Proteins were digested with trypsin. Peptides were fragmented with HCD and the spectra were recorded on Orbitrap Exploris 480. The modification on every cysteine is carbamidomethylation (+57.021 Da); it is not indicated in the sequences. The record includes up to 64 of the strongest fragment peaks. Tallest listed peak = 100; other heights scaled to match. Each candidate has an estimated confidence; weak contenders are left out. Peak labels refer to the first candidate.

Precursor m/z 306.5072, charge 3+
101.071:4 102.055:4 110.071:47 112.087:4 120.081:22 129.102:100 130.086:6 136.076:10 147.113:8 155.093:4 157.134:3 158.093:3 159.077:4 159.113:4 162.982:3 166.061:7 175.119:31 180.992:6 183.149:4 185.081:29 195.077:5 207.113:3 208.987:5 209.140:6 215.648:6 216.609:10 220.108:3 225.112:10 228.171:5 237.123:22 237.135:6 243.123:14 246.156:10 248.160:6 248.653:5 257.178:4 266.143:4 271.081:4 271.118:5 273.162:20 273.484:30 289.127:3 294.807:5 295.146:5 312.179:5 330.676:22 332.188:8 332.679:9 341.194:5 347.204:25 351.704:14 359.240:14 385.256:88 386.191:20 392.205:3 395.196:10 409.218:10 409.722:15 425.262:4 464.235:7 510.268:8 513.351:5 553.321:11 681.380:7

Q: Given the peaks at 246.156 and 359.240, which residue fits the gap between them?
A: A residue mass of 113.084, that of leucine or isoleucine (L/I), matches the observed gap of 113.084.

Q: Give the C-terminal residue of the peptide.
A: R (arginine).

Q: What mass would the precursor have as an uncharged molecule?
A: First m/z − 1.00728, then × 3: 916.500 Da.

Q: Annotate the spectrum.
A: 175.119 [y1 +R], 246.156 [y2 +A], 359.240 [y3 +L], 248.653 [y4++ +H], 553.321 [y5 +G], 681.380 [y6 +Q], 341.194 [y6++], 409.722 [y7++ +H], 273.484 [y7+++], 237.135 [b2 +VH], 158.093 [y1-NH3], 332.679 [y6-NH3++], 209.140 [a2], 101.071 [Imm-Q], 110.071 [Imm-H], 112.087 [Imm-R-NH3]

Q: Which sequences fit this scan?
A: {"VHQGHLAR": 0.99}